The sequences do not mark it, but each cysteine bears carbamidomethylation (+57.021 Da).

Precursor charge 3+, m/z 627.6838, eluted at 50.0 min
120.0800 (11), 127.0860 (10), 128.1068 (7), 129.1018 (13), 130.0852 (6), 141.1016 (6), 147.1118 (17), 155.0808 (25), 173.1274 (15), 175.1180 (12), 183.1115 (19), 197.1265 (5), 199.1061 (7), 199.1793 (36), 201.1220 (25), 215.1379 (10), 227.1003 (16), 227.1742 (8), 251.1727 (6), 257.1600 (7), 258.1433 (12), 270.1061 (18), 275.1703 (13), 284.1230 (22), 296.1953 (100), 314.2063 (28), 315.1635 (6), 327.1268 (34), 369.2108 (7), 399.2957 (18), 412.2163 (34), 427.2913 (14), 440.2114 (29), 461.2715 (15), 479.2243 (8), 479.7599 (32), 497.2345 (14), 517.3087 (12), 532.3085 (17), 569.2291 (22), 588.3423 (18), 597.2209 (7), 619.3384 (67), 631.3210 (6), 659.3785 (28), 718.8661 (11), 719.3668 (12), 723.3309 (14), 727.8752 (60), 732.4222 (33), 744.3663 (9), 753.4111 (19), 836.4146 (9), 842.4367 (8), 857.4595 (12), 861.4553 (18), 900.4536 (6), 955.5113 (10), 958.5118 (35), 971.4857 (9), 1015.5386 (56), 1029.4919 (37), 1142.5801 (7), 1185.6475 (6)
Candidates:
1. VTLIPGDGIGPEISASVQK (high)
PTMs: none
Elemental formula: C83H141N21O28
Explained intensity: 75%
Bond coverage: 14 of 18
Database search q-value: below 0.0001
Taxon: Caenorhabditis elegans
Neutral mass: 1880.030 Da
Order not shown by the fragments: V1-T2, P5-D7, S16-V17
Peak assignments:
120.0800 11 ?
127.0860 10 int PG-CO
128.1068 7 ?
129.1018 13 y1-H2O
130.0852 6 y1-NH3
141.1016 6 ?
147.1118 17 y1
155.0808 25 int PG
173.1274 15 a2
175.1180 12 ?
183.1115 19 b2-H2O
197.1265 5 int TL-H2O
199.1061 7 int PE-CO
199.1793 36 int LI-CO
201.1220 25 b2
215.1379 10 int TL
227.1003 16 int PE
227.1742 8 int LI
251.1727 6 ?
257.1600 7 y2-H2O
258.1433 12 y2-NH3
270.1061 18 int PGD
275.1703 13 y2
284.1230 22 int GPE
296.1953 100 b3-H2O
314.2063 28 b3
315.1635 6 int SVQ
327.1268 34 int PGDG
369.2108 7 ?
399.2957 18 a4
412.2163 34 ?
427.2913 14 b4
440.2114 29 int PGDGI
461.2715 15 y4
479.2243 8 ?
479.7599 32 y9^2
497.2345 14 int PGDGIG
517.3087 12 ?
532.3085 17 y5
569.2291 22 ?
588.3423 18 ?
597.2209 7 ?
619.3384 67 y6
631.3210 6 ?
659.3785 28 ?
718.8661 11 y15-H2O^2
719.3668 12 y15-NH3^2
723.3309 14 ?
727.8752 60 y15^2
732.4222 33 y7
744.3663 9 ?
753.4111 19 b8
836.4146 9 ?
842.4367 8 ?
857.4595 12 ?
861.4553 18 y8
900.4536 6 ?
955.5113 10 ?
958.5118 35 y9
971.4857 9 ?
1015.5386 56 y10
1029.4919 37 ?
1142.5801 7 ?
1185.6475 6 y12

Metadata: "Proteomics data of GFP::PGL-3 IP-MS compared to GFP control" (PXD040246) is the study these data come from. Derived from Caenorhabditis elegans. Experimental condition: material: embryos; treatment: heat stress (26 °C); extract: GFP-Trap immunoprecipitation. Digestion enzyme: trypsin. Fragmentation by HCD; spectra measured on Orbitrap Exploris 480.